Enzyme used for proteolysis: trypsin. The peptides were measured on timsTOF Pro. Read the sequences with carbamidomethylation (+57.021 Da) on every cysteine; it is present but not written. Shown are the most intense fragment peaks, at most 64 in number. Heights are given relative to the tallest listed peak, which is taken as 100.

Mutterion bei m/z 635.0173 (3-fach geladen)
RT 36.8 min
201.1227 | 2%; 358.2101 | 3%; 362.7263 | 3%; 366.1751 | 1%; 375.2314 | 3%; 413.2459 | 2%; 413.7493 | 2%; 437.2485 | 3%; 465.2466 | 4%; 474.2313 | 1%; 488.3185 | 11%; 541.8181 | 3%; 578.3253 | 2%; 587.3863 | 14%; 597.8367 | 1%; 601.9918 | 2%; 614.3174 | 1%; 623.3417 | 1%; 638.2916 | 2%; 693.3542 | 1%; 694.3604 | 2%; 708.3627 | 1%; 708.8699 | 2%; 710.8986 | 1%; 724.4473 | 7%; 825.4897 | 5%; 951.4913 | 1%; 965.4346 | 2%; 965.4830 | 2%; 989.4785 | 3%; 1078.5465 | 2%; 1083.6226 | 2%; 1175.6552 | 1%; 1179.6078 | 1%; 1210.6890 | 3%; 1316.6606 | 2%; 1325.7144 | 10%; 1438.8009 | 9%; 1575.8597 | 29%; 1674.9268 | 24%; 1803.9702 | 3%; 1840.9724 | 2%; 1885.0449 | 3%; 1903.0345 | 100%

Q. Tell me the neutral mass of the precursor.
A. Subtract 1.00728 from the m/z and multiply the result by 3: 1902.030 Da.

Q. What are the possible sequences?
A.
* VEVHLDQSGLTHVLTVR | very strong, 99%

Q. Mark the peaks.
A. 375.2314 = y3 | 488.3185 = y4 | 587.3863 = y5 | 724.4473 = y6 | 362.7263 = y6^2 | 825.4897 = y7 | 413.2459 = y7^2 | 541.8181 = y10^2 | 1210.6890 = y11 | 1325.7144 = y12 | 1438.8009 = y13 | 1575.8597 = y14 | 1674.9268 = y15 | 1803.9702 = y16 | 601.9918 = y16^3 | 465.2466 = b4 | 578.3253 = b5 | 693.3542 = b6 | 1078.5465 = b10 | 1179.6078 = b11 | 1316.6606 = b12 | 708.3627 = b13^2 | 358.2101 = y3-NH3 | 710.8986 = y13-H2O^2 | 474.2313 = b9-H2O^2 | 201.1227 = a2 | 437.2485 = a4 | 1903.0345 = parent | 366.1751 = int. EVH